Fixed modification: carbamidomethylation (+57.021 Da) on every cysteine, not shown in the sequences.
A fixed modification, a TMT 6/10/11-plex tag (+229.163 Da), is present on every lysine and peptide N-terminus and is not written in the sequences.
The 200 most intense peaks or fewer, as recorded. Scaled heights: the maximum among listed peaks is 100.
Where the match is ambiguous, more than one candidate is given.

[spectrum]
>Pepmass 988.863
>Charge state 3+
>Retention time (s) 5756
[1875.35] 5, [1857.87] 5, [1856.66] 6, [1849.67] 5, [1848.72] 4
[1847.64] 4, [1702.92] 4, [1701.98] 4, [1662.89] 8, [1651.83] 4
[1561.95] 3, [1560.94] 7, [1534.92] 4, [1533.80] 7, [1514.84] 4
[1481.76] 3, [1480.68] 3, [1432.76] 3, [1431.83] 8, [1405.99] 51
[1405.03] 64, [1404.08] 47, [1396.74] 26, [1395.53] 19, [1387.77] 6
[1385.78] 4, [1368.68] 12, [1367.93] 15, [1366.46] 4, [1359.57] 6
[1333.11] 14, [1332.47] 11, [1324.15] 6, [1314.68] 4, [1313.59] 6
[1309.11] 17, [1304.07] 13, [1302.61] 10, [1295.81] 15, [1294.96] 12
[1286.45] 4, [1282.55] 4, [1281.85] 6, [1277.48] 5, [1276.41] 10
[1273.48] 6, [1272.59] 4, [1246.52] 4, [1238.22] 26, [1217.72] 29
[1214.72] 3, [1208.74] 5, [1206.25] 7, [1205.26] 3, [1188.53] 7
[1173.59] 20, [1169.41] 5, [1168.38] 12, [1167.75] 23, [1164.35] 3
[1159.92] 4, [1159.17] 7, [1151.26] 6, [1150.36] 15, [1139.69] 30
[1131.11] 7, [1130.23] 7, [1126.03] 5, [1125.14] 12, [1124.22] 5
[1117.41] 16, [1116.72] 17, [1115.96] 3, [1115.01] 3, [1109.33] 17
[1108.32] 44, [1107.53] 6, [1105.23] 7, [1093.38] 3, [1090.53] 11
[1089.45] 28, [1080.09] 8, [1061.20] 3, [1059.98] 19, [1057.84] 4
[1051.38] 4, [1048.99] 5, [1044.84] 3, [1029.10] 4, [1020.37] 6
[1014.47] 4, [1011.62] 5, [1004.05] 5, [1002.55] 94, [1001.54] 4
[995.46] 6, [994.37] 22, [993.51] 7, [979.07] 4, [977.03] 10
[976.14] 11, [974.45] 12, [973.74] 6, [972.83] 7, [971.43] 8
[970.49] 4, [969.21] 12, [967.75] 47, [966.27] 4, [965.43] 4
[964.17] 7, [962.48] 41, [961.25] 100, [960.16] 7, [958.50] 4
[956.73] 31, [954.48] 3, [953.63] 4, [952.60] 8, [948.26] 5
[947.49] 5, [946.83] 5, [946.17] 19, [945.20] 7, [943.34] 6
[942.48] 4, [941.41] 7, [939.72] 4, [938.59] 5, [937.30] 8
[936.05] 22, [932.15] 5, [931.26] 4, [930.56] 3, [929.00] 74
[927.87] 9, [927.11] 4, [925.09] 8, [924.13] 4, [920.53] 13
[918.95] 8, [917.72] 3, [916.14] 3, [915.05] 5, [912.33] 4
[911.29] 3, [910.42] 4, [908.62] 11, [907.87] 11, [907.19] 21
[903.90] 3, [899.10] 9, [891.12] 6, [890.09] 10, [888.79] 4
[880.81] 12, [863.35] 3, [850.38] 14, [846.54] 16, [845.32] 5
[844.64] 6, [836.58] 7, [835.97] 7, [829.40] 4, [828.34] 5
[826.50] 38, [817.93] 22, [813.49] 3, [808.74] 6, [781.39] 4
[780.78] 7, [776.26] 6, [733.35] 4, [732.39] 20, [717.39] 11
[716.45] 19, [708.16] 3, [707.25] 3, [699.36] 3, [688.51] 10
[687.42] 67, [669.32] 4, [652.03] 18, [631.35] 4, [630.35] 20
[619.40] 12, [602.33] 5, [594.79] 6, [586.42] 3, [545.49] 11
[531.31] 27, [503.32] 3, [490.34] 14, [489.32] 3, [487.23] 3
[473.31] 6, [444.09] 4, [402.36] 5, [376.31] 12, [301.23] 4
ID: ATEVSEDFPAQEENVKLENK
Confidence: very strong, 99%
Lower-ranked matches: n/a
PTMs: only the fixed ones
Molecular formula: C121[13C]12H213N28[15N]3O44
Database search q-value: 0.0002
Protein: Protein C-mannosyl-transferase DPY19L3 (DPY19L3, Q6ZPD9)
Location: 12-31
Organism: Homo sapiens
Observed mass: 2963.567 Da
Residues whose order the peaks leave open: T2-E3, S5-E6, N14-V15
Interpreted peaks: 961.25 (b7+) | 1002.55 (y13++) | 929.00 (y12++) | 1108.32 (b8+) | 1217.72 (y17++) | 1089.45 (y5+) | 531.31 (b3+) | 1238.22 (b18++) | 1173.59 (b17++) | 630.35 (b4+) | 732.39 (y4+) | 1059.98 (y14++) | 716.45 (y8++) | 652.03 (y7++) | 1109.33 (b8+ iso1) | 1117.41 (b16++) | 490.34 (y2+) | 1333.11 (y19++) | 1168.38 (y16++) | 1294.96 (b19++) | 376.31 (y1+) | 880.81 (y11++) | 619.40 (y3+) | 545.49 (y5++) | 1090.53 (y5+ iso1) | 1276.41 (b10+) | 1302.61 (y7+) | 1431.83 (y8+) | 1560.94 (y9+) | 1277.48 (b10+ iso1) | 631.35 (b4+ iso1) | 733.35 (y4+ iso1) | 1432.76 (y8+ iso1) | 1561.95 (y9+ iso1)

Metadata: The sample was sourced from Homo sapiens. Experimental condition: run type: fraction series; material: hiPSC-derived pancreatic endocrine cells and adult pancreatic islets (mixed in TMT pool); extract: basic pH reversed-phase peptide fraction. The digestion used trypsin. Instrument: Orbitrap Fusion; fragmentation: CID. Fragment masses are of low resolution, good to about 0.5 m/z.